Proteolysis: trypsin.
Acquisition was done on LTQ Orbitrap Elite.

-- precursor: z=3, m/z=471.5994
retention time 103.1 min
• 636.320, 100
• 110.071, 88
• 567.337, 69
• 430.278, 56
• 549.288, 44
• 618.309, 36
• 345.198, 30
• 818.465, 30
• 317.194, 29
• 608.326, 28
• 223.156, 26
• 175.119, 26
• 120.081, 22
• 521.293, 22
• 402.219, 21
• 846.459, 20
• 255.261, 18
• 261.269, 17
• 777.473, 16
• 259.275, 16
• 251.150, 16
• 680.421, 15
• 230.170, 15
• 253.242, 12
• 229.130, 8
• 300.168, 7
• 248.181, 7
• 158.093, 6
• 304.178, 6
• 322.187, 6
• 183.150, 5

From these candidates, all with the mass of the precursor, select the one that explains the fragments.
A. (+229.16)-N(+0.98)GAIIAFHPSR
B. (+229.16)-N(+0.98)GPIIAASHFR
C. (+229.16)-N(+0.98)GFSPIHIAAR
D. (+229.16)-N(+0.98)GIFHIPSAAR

Answer: C, (+229.16)-N(+0.98)GFSPIHIAAR. Count of matched b and y ions: 3 for A, 4 for B, 11 for C and 4 for D.

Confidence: 0.99
Peak identities: 175.12 is y1, 317.19 is y3, 430.28 is y4, 567.34 is y5, 680.42 is y6, 777.47 is y7, 345.20 is b1, 402.22 is b2, 549.29 is b3, 636.32 is b4, 846.46 is b6, 158.09 is y1-NH3, 229.13 is y2-NH3, 300.17 is y3-NH3, 618.31 is b4-H2O, 521.29 is a3, 608.33 is a4, 818.47 is a6, 223.16 is int. IH-CO, 251.15 is int. IH, 322.19 is int. HIA, 110.07 is imm H, 120.08 is imm F, 230.17 is whole tag